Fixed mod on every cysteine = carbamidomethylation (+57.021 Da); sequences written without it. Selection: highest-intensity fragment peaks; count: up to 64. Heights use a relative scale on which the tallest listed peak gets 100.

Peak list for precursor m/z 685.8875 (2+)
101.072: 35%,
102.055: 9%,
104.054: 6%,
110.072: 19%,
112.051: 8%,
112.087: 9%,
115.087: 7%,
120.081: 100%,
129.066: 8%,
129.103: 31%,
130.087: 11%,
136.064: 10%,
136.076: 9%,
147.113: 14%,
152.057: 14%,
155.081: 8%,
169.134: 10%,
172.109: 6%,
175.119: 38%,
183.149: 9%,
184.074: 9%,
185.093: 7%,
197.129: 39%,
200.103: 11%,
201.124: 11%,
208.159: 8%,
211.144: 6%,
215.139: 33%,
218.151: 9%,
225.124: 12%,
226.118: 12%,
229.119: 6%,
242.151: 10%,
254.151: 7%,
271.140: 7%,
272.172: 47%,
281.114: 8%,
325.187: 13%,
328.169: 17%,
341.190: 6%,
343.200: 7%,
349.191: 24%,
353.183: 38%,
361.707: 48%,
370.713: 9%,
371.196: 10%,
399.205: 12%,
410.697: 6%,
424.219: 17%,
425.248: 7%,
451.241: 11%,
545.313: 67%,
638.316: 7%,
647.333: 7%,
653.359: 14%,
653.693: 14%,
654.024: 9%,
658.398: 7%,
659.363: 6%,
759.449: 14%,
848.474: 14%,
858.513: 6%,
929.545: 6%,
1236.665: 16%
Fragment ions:
101.072 imm. Q
102.055 a1
104.054 imm. M
129.103 y1-H2O
130.087 y1-NH3
147.113 y1
201.124 y2-NH3
215.139 a2
218.151 y2
225.124 b2-H2O
242.151 int. AAV
271.140 int. QAA
328.169 int. PVM
343.200 a3
349.191 y3
353.183 b3-H2O
371.196 b3
399.205 int. PVMA
424.219 b4-H2O
545.313 y5
658.398 y6
759.449 y7
858.513 y8
929.545 y9
Top candidate: EIQAAVTIPVMAK - confident, 99%
Mods: none | Calculated monoisotopic mass: 1369.7639 Da | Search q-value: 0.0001 | Observed mass: 1369.760 Da

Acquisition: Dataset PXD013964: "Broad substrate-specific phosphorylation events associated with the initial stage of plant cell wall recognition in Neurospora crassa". Species sampled: Neurospora crassa. Digestion protease: trypsin. Mass spectrometer used: Q Exactive.